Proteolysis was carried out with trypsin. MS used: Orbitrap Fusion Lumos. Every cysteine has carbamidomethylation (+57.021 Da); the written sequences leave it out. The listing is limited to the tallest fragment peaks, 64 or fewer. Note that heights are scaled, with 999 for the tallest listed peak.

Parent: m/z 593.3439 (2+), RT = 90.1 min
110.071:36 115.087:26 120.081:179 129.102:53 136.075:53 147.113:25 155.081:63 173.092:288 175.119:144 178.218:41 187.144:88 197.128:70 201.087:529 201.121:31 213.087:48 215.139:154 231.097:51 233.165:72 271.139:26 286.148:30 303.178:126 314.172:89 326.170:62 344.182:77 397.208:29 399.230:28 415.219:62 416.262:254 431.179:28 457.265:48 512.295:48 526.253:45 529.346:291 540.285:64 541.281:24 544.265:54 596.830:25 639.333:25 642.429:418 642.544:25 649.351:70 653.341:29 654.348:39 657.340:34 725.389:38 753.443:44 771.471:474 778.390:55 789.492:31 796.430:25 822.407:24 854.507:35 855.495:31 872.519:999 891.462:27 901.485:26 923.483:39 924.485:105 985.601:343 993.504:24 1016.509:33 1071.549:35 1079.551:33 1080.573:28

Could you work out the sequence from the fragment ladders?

The precursor ion (m/z 593.3439, charge 2+) has a neutral mass of 1184.673 Da.

The y-ion series, read from the C-terminus, with a start of 19.018 (water plus a proton):
y1 175.119: +156.101 = R
y2 303.178: +128.059 = Q
y3 416.262: +113.084 = L/I
y4 529.346: +113.084 = L/I
y5 642.429: +113.083 = L/I
y6 771.471: +129.042 = E
y7 872.519: +101.048 = T
y8 985.601: +113.082 = L/I
Going from the last y ion to the whole peptide (MH+): 200.08 = a gap, perhaps A + E

Beginning at a proton (1.007), read the b ions from the N-terminus:
b2 201.087: +200.080 = a gap, perhaps A + E
b3 314.172: +113.085 = L/I
b4 415.219: +101.047 = T
b5 544.265: +129.046 = E
b6 657.340: +113.075 = L/I

Putting the steps together: [gap 200.080]LTELLLQR. This is not a full sequence. L is written for L/I.

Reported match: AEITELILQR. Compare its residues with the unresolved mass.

The gap of 200.080 is AE, calculated 200.080.
Peptide mass: 1184.676 Da (calculated).

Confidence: 99%
Peaks accounted for: 175.12 y1; 303.18 y2; 416.26 y3; 529.35 y4; 642.43 y5; 771.47 y6; 872.52 y7; 985.60 y8; 201.09 b2; 314.17 b3; 415.22 b4; 544.27 b5; 657.34 b6; 286.15 y2-NH3; 854.51 y7-H2O; 855.50 y7-NH3; 397.21 b4-H2O; 526.25 b5-H2O; 639.33 b6-H2O; 173.09 a2; 187.14 int IT-CO; 197.13 int IT-H2O; 213.09 int TE-H2O; 215.14 int IT; 231.10 int TE; 326.17 int EIT-H2O; 344.18 int EIT; 457.27 int ITEL